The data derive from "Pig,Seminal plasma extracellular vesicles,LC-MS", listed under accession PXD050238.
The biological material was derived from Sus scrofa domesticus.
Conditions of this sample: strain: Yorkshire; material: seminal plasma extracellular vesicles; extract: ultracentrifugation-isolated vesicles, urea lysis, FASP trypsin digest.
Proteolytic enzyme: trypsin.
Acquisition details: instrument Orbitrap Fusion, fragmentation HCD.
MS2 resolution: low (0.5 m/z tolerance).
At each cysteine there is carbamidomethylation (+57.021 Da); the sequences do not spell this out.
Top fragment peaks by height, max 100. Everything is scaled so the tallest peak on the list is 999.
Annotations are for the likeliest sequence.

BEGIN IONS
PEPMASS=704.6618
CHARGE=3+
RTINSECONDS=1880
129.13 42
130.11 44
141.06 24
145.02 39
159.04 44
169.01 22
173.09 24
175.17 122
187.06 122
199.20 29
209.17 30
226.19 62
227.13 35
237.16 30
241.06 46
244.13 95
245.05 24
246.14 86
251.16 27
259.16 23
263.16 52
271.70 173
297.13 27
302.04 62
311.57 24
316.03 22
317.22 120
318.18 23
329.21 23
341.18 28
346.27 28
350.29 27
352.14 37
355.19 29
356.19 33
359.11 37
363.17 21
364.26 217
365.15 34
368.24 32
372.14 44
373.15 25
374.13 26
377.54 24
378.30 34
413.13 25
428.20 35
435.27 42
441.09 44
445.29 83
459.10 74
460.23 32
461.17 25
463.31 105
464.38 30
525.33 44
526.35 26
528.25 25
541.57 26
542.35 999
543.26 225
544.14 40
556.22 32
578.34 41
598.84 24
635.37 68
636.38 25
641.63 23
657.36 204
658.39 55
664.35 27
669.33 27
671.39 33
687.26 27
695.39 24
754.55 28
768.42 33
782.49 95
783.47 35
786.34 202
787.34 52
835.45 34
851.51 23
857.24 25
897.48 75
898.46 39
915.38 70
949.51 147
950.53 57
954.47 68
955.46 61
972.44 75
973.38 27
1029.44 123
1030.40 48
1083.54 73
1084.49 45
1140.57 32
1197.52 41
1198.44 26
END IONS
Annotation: 175.17 (y1), 246.14 (y2), 317.22 (y3), 445.29 (y4), 542.35 (y5), 271.70 (y5++), 657.36 (y6), 915.38 (y8), 972.44 (y9), 1029.44 (y10), 364.26 (b3), 463.31 (b4), 578.34 (b5), 635.37 (b6), 782.49 (b7), 1083.54 (b10), 1140.57 (b11), 428.20 (y4-NH3), 525.33 (y5-NH3), 209.17 (b2-H2O), 346.27 (b3-H2O), 199.20 (a2), 365.15 (b3 iso1), 464.38 (b4 iso1), 543.26 (y5 iso1), 636.38 (b6 iso1), 658.39 (y6 iso1), 783.47 (b7 iso1), 973.38 (y9 iso1), 1030.40 (y10 iso1), 1084.49 (b10 iso1)
Likeliest peptide: ILHVN(+0.98)GFN(+0.98)GEGGEEDPQAAR
Chance of being right: 98%
Modifications: deamidation on N5 and deamidation on N8 | Chemical formula: C89H134N26O34 | Calculated mass: 2110.9556 Da | Explained intensity: 54% | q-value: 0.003